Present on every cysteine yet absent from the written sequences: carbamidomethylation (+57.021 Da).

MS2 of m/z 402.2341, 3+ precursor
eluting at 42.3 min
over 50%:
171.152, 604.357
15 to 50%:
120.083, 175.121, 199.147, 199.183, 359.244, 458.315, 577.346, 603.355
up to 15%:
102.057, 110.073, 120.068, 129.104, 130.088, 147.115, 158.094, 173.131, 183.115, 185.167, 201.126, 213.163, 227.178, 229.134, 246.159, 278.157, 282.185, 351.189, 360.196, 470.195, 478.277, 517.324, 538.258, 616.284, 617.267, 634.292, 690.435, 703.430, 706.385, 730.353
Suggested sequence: QDKDFIVIAR 99%
Modified residues: none
Monoisotopic mass: 1203.6612 Da
Error: +16.0 ppm
Explained intensity: 31%
Cleavages seen: 5 of 9
Protein match: Ribonuclease P protein component (rnpA, A0A2R8A454)
Residues whose order the peaks leave open: Q1-F5
Matched peaks: 458.315 is y4+; 359.244 is y3+; 175.121 is y1+; 120.083 is Imm-F; 246.159 is y2+; 617.267 is b5-NH3+; 470.195 is b4-NH3+; 634.292 is b5+; 229.134 is y2-NH3+; 158.094 is y1-NH3+; 730.353 is b6-NH3+; 616.284 is b5-H2O+

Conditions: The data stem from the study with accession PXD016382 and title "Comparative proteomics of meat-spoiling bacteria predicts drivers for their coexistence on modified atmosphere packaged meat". Sample details: material: bacterial cells; medium: meat simulation medium; time: exponential growth phase. Proteins were subjected to digestion with trypsin. The instrument in this experiment was Q Exactive HF-X; ions were fragmented by HCD.